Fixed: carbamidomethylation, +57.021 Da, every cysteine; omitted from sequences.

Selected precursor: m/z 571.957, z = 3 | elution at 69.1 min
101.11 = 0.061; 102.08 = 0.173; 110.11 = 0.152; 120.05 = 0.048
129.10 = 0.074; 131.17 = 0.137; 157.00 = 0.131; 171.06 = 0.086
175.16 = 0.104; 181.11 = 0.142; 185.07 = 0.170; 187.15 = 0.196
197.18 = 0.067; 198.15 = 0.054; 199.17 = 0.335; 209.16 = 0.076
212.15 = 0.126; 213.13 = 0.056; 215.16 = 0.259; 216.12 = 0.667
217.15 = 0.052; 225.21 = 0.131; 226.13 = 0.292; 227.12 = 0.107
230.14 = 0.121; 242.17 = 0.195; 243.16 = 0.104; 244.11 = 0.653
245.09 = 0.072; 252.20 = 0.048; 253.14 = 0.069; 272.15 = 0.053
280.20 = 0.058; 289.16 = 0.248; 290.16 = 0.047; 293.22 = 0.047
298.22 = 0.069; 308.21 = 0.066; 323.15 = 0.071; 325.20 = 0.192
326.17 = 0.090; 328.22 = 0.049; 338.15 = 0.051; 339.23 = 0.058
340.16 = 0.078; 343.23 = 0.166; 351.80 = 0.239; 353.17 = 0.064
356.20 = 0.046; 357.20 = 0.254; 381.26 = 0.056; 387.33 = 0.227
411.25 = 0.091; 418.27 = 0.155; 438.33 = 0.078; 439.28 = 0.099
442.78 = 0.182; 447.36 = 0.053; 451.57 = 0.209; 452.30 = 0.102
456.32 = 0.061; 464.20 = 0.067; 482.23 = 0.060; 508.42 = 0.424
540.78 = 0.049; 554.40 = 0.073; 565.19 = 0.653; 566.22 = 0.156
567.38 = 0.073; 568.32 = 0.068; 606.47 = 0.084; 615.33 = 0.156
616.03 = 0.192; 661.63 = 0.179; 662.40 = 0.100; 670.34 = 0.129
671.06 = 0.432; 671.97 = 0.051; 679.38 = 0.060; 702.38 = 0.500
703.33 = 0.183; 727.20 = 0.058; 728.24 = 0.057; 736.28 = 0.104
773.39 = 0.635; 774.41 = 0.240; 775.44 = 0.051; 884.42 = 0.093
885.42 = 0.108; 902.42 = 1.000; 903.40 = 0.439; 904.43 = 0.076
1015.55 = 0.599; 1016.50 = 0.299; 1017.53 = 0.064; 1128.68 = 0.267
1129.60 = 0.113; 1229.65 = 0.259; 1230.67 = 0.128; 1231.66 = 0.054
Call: NELQTLIEAHFENR [99%]
Modifications: none | Explained intensity: 60% | Backbone bonds with an ion: 12 of 13 | Source protein: Troponin T, cardiac muscle (Tnnt2, P50752) | Protein positions: 113-126 | Order taken from the database: N1-E2
What each peak is: 110.11 H immonium, 120.05 F immonium, 175.16 y1, 216.12 a2, 226.13 b2-18, 244.11 b2, 272.15 y2-17, 289.16 y2, 340.16 b3-17, 351.80 y5^2, 357.20 b3, 387.33 y6^2, 418.27 y3, 442.78 y7-18^2, 508.42 y8^2, 565.19 y4, 566.22 y4 isotope, 606.47 y10-18^2, 615.33 y10^2, 670.34 y11-18^2, 679.38 y11^2, 702.38 y5, 703.33 y5 isotope, 736.28 y12^2, 773.39 y6, 774.41 y6 isotope, 884.42 y7-18, 885.42 y7-17, 902.42 y7, 903.40 y7 isotope, 1015.55 y8, 1016.50 y8 isotope, 1128.68 y9, 1129.60 y9 isotope, 1229.65 y10, 1230.67 y10 isotope

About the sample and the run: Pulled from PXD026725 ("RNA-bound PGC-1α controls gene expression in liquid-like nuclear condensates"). Sampled organism(s): Mus musculus. Proteins were subjected to digestion with trypsin. Low-resolution MS/MS; allow 0.5 m/z on fragment masses.